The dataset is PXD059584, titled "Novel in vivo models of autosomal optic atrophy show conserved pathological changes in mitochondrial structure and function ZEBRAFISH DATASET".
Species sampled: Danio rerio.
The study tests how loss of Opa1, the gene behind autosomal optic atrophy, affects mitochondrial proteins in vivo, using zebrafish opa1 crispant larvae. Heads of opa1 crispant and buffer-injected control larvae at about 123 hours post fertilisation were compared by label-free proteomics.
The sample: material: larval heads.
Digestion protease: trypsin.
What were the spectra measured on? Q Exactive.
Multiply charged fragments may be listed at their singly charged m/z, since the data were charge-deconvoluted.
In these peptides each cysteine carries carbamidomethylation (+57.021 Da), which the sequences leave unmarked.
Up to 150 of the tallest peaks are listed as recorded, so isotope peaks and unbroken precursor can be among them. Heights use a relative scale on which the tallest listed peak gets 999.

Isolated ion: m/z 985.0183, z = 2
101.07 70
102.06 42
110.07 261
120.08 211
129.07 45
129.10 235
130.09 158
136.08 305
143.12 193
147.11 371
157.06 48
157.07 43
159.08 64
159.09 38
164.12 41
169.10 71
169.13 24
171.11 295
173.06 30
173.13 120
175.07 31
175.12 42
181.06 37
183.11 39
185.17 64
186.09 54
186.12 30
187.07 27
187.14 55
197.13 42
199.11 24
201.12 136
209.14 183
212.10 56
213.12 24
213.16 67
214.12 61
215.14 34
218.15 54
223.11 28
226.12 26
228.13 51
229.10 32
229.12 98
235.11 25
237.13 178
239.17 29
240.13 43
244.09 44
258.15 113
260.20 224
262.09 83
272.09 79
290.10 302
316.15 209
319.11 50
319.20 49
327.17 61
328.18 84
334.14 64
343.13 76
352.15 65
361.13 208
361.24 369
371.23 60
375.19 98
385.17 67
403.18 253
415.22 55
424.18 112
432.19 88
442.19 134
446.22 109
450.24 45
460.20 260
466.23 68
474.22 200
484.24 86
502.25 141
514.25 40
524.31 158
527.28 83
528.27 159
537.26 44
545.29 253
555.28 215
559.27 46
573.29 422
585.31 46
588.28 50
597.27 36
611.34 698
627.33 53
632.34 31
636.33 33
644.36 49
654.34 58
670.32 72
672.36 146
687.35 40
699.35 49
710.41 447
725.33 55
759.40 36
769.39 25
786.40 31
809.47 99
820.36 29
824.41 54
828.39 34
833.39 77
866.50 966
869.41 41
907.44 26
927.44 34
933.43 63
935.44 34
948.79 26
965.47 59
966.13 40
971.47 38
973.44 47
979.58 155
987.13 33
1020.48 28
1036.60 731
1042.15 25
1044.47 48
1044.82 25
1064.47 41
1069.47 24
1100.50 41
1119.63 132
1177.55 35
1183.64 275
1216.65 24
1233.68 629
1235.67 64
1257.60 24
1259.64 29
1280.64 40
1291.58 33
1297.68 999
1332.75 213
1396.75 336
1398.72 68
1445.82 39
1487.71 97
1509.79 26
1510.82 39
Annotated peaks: 147.11 = y1 +K | 260.20 = y2 +L | 361.24 = y3 +T | 524.31 = y4 +Y | 611.34 = y5 +S | 710.41 = y6 +V | 809.47 = y7 +V | 866.50 = y8 +G | 979.58 = y9 +I | 1036.60 = y10 +G | 1183.64 = y11 +M[Oxidation] | 1297.68 = y12 +N | 1396.75 = y13 +V | 171.11 = b2 +VA | 258.15 = b3 +S | 460.20 = b5 +SD | 573.29 = b6 +L | 672.36 = b7 +V | 786.40 = b8 +N | 933.43 = b9 +M[Oxidation] | 1259.64 = b13 | 129.10 = y1-H2O | 130.09 = y1-NH3 | 1233.68 = y12-CH4SO | 1280.64 = y12-NH3 | 1332.75 = y13-CH4SO | 240.13 = b3-H2O | 327.17 = b4-H2O | 442.19 = b5-H2O | 555.28 = b6-H2O | 654.34 = b7-H2O | 143.12 = a2 | 545.29 = a6 | 157.06 = int SS-H2O | 159.08 = int AS | 175.07 = int SS | 185.17 = int LV-CO | 186.12 = int VN-CO | 187.14 = int TL-CO | 197.13 = int TL-H2O | 201.12 = int DL-CO | 213.16 = int LV | 214.12 = int VN | 215.14 = int TL | 228.13 = int GIG | 229.12 = int DL | 262.09 = int NM[Oxidation] | 272.09 = int SSD-H2O | 290.10 = int SSD | 316.15 = int SDL | 319.11 = int NM[Oxidation]G | 328.18 = int DLV | 334.14 = int SYT-H2O | 352.15 = int SYT | 361.13 = int ASSD | 403.18 = int SSDL | 415.22 = int SDLV | 432.19 = int NM[Oxidation]GI | 136.08 = immonium Y
Top candidate: VASSDLVNM[Oxidation]GIGVVSYTLK, probability 0.99
Mods: oxidation on M9
Chemical formula: C86H145N21O29S
Precursor error: -0.9 ppm
Share of listed intensity explained: 69%
Backbone bonds with an ion: 16 of 18
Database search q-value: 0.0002
Neutral mass: 1968.022 Da
Order not shown by the fragments: V1-A2, S4-D5